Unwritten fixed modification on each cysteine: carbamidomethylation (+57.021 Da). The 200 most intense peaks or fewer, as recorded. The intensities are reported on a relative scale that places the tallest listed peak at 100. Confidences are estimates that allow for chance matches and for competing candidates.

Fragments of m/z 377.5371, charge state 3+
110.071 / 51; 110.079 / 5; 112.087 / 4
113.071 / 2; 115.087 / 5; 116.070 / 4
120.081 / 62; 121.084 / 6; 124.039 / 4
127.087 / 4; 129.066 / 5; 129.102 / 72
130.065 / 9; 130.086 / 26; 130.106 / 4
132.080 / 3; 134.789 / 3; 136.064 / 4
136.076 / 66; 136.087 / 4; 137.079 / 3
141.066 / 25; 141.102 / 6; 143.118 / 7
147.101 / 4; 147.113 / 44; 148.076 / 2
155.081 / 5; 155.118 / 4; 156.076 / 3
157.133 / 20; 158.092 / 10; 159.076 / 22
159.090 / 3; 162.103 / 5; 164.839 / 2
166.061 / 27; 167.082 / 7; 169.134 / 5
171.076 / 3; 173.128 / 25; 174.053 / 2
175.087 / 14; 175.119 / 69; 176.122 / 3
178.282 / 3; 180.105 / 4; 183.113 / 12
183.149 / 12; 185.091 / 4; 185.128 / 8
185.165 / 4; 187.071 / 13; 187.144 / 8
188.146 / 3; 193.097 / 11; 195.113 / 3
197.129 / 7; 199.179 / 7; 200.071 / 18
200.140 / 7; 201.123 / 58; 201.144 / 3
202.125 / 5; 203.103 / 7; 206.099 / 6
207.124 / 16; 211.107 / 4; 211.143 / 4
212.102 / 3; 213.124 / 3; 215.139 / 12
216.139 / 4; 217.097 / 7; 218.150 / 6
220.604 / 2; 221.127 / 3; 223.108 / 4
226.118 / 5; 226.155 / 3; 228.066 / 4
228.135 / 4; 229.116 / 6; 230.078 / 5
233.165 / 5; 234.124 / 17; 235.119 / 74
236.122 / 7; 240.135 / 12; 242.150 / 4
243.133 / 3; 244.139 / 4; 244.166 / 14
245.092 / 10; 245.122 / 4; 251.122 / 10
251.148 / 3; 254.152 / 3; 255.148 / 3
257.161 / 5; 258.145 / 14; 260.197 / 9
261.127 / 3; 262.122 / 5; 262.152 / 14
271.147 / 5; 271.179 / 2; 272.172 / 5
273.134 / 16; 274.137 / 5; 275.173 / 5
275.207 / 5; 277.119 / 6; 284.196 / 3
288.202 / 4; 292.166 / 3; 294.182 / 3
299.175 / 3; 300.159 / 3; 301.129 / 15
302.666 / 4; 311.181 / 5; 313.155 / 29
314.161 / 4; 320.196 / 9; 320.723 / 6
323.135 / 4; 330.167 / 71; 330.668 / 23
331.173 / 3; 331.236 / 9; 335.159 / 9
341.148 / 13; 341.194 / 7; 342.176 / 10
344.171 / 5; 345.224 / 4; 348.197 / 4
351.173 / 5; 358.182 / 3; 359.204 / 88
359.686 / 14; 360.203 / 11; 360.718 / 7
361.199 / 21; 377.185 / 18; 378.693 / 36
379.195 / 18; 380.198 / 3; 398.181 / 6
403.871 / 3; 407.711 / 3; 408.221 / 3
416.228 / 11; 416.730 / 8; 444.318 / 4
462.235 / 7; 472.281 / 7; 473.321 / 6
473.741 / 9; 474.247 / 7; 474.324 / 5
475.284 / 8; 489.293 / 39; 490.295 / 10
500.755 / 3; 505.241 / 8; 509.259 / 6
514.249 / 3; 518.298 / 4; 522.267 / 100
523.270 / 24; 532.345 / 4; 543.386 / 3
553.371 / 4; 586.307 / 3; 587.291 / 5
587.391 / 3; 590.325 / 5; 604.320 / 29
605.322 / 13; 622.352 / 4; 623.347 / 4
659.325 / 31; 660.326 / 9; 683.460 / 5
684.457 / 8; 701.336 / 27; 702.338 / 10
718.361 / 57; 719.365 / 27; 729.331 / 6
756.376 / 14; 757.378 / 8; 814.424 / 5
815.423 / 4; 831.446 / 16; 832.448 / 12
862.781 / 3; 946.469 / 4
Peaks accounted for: 175.12 (y1 +R), 361.20 (y2 +W), 489.29 (y3 +K), 604.32 (y4 +D), 302.67 (y4 2+), 718.36 (y5 +N), 359.69 (y5 2+), 831.45 (y6 +L), 416.23 (y6 2+), 946.47 (y7 +D), 473.74 (y7 2+), 509.26 (y8 2+ +A), 185.13 (b2 +LA), 158.09 (y1-NH3), 344.17 (y2-NH3), 586.31 (y4-H2O), 587.29 (y4-NH3), 701.34 (y5-NH3), 351.17 (y5-NH3 2+), 814.42 (y6-NH3), 407.71 (y6-NH3 2+), 157.13 (a2), 112.09 (imm(R-NH3)), 159.09 (imm(W)), 176.12 (y1 13C), 416.73 (y6 2+ 13C), 474.25 (y7 2+ 13C), 490.30 (y3 13C), 605.32 (y4 13C), 702.34 (y5-NH3 13C), 719.37 (y5 13C), 815.42 (y6-NH3 13C), 832.45 (y6 13C)
Top hit: LADLNDKWR, secure
Modified residues: none; Molecular formula: C50H79N15O15; Error: +1.3 ppm; Bonds covered: 8 of 8; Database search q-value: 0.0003; Residues the ladder does not order: none

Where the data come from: Coral skeleton with tissue was lysed in 5% SDS by brushing and tip sonication, then reduced (DTT), alkylated (CAA) and trypsin-digested on micro S-traps; label-free bottom-up LC-MS/MS on an Orbitrap Fusion Lumos. Sample details: organism: Dichocoenia stokesii; material: coral nubbin (tissue with skeleton). Digestion: trypsin. Instrument for these spectra: Orbitrap Fusion Lumos.